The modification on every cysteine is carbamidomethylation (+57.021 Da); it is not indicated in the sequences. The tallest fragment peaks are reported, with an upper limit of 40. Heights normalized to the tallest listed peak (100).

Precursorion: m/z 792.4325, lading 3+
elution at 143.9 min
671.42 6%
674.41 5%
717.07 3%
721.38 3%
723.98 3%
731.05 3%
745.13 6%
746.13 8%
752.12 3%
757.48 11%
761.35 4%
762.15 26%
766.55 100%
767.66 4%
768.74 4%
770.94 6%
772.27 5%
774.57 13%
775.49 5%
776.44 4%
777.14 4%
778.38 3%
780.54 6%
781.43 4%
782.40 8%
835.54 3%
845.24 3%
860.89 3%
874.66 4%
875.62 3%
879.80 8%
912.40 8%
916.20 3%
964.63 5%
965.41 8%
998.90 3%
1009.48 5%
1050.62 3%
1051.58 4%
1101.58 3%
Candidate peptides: not identified

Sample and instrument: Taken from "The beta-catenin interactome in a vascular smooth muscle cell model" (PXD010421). Source species: Rattus norvegicus. Conditions of this sample: strain: A10 (ATCC CRL-1476); material: aortic vascular smooth muscle cells; medium: high glucose DMEM with 10% fetal bovine serum; treatment: rabbit serum control pull-down; extract: immunoprecipitate eluate. Protein cleavage by trypsin. Fragmentation was carried out by CID, with LTQ Orbitrap Elite as the instrument. Fragment tolerance: 0.5 m/z.